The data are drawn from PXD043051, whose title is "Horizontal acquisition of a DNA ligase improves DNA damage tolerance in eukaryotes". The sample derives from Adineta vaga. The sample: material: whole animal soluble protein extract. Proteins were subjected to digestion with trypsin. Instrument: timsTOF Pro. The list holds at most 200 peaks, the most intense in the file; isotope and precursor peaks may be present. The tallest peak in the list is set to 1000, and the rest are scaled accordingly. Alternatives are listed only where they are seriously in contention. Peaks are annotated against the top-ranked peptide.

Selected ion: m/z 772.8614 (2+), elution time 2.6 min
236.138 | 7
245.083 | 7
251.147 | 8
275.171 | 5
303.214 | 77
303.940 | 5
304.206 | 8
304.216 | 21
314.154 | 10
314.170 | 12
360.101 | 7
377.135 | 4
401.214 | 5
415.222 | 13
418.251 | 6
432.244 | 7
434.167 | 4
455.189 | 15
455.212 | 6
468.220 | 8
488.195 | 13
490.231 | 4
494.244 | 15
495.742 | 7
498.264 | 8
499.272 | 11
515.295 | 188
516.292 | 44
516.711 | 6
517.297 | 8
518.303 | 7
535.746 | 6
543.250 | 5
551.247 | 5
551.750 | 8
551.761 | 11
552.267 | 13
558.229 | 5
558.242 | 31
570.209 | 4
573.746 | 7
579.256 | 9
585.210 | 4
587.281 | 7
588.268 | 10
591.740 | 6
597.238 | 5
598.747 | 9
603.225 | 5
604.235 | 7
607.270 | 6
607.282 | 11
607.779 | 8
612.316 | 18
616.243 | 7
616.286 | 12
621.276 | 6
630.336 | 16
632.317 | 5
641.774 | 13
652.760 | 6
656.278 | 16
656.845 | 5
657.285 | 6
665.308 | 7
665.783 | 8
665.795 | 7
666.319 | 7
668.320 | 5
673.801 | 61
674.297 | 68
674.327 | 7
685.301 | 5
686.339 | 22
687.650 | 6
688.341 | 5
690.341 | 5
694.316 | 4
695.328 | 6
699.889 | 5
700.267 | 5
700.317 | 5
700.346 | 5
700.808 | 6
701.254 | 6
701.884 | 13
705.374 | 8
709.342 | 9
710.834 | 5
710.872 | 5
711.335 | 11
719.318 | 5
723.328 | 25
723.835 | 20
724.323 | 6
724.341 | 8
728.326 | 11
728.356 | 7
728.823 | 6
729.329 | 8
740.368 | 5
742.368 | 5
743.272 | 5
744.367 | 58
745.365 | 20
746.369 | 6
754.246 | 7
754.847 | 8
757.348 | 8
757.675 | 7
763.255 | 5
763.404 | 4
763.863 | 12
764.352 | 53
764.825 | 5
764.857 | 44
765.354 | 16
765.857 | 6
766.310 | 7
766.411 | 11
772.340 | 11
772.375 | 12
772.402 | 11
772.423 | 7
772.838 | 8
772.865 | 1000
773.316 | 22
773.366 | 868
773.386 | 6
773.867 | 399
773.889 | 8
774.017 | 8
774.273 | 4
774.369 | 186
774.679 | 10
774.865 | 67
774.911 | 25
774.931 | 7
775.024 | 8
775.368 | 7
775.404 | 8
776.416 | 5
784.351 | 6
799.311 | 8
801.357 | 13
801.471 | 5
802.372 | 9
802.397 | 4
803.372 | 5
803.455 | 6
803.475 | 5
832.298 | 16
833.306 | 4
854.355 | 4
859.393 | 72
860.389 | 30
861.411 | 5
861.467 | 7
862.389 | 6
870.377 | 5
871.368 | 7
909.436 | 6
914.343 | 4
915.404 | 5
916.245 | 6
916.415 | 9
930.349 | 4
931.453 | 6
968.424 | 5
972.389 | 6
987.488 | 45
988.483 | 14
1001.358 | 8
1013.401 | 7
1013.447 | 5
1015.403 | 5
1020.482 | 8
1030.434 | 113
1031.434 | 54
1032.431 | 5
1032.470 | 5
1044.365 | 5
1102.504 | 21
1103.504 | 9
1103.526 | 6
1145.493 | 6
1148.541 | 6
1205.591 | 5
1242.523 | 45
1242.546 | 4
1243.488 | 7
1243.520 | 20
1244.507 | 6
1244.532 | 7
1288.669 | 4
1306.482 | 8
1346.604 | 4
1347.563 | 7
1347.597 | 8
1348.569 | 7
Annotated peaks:
- 303.214: y2 +KR
- 515.295: y4 +PD
- 744.367: y6 +ND
- 859.393: y7 +D
- 987.488: y8 +K
- 494.244: y8++
- 1102.504: y9 +D
- 551.761: y9++
- 616.286: y10++ +E
- 1346.604: y11 +D
- 673.801: y11++
- 723.328: y12++ +V
- 314.170: b3 +VVD
- 558.242: b5 +ED
- 686.339: b6 +K
- 801.357: b7 +D
- 915.404: b8 +N
- 1030.434: b9 +D
- 1242.523: b11 +PD
- 401.214: y3-NH3
- 498.264: y4-NH3
- 612.316: y5-H2O
- 543.250: y9-NH3++
- 607.270: y10-H2O++
- 668.320: b6-H2O
- 784.351: b7-NH3
- 1013.401: b9-NH3
- 773.366: a7
- 763.863: precursor-H2O++
- 764.352: precursor-NH3++
- 772.865: precursor++
- 304.216: y2 M+1
- 552.267: y9++ M+1
- 674.297: y11++ M+1
- 723.835: y12++ M+1
- 724.341: y12++ M+2
- 745.365: y6 M+1
- 746.369: y6 M+2
- 764.857: precursor-NH3++ M+1
- 765.354: precursor-NH3++ M+2
- 765.857: precursor-NH3++ M+3
- 860.389: y7 M+1
- 988.483: y8 M+1
- 1031.434: b9 M+1
- 1032.431: b9 M+2
- 1103.504: y9 M+1
- 1243.520: b11 M+1
- 1244.532: b11 M+2
Best candidate: VVDEDKDNDPDKR - very strong, 99%
PTMs: none | Monoisotopic mass: 1543.7114 Da | Precursor error: -2.1 ppm | Matched intensity: 64% | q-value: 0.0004 | Measured neutral mass: 1543.708 Da | Stretches of unproven order: P10-D11, K12-R13